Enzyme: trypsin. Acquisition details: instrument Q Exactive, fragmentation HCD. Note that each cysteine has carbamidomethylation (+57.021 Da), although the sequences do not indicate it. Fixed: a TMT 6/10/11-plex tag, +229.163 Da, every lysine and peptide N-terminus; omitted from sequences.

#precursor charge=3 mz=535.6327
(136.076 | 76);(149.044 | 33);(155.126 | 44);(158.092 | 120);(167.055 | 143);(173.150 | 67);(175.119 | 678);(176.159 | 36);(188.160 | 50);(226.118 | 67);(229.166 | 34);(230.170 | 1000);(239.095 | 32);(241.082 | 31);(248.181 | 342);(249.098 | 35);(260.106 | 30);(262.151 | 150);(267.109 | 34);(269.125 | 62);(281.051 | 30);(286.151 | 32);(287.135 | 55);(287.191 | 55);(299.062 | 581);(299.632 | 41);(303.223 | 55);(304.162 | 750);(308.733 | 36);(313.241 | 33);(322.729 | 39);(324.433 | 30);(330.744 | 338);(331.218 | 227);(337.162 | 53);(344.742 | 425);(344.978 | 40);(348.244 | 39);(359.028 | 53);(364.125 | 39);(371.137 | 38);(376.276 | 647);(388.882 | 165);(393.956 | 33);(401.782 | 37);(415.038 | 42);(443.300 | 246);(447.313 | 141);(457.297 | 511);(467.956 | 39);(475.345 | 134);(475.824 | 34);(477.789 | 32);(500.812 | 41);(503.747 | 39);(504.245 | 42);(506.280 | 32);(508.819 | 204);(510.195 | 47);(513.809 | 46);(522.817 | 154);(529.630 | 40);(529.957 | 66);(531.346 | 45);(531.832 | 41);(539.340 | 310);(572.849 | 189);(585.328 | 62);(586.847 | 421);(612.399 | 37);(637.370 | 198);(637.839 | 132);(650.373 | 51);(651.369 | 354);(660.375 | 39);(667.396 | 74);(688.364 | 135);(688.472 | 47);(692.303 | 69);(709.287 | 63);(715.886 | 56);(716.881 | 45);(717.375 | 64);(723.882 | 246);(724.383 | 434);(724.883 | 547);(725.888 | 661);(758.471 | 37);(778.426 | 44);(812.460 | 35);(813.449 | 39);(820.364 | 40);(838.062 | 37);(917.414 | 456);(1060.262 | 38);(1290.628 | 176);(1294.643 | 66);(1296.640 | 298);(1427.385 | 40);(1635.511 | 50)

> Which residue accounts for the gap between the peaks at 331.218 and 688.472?
It works out to 357.254, which fits lysine (K) with a TMT 6/10/11-plex tag (residue mass 357.258).

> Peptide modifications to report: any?
No modification to report.

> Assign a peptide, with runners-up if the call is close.
TKPQMQEER 99%

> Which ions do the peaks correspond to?
158.09	y1-17
175.12	y1
230.17	whole tag
286.15	y2-18
287.14	y2-17
303.22	a1
304.16	y2
331.22	b1
344.74	b2^2
457.30	b4^2
513.81	b5-18^2
522.82	b5^2
529.63	p-18^3
529.96	p-17^3
586.85	b6^2
637.84	y8^2
651.37	b7^2
688.47	b2
692.30	y5
715.89	b8^2
820.36	y6
917.41	y7

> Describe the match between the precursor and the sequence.
Theoretical m/z 535.6325; mass error +0.3 ppm.

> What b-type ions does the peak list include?
b1, b2, b4, b5, b6, b7 and b8.